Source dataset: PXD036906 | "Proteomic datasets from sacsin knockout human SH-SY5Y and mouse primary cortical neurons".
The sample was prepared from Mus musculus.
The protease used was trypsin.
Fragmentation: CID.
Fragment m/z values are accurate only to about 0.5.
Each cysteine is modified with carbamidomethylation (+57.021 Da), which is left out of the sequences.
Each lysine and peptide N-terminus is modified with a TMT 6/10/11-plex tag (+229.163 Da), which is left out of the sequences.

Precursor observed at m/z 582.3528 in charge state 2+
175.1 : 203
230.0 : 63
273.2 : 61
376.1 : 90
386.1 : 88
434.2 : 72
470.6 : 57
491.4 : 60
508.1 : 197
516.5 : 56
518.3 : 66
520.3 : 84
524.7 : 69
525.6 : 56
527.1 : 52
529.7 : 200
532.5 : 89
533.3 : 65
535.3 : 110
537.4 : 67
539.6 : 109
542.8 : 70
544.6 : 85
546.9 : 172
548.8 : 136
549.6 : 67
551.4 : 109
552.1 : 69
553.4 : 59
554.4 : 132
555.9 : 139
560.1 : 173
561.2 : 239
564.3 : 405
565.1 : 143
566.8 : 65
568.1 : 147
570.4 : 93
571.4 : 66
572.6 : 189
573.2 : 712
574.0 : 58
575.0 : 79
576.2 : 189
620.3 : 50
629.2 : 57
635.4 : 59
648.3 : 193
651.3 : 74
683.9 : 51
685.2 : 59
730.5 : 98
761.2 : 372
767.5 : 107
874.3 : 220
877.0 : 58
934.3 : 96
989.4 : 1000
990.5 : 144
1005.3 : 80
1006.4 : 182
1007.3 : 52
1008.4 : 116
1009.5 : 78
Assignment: GFTLLLDR [98%]
Mass error: -0.2 ppm
Matched intensity: 38%
Bonds covered: 6 of 7
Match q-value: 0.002
Species: Mus musculus
Marked peaks: y1 = 175.1, y3-NH3 = 386.1, b2 = 434.2, b3 = 535.3, precursor-H2O++ = 573.2, a4 = 620.3, y5 = 629.2, b4 = 648.3, y6 = 730.5, b5 = 761.2, b6 = 874.3, b7 = 989.4, b7 iso1 = 990.5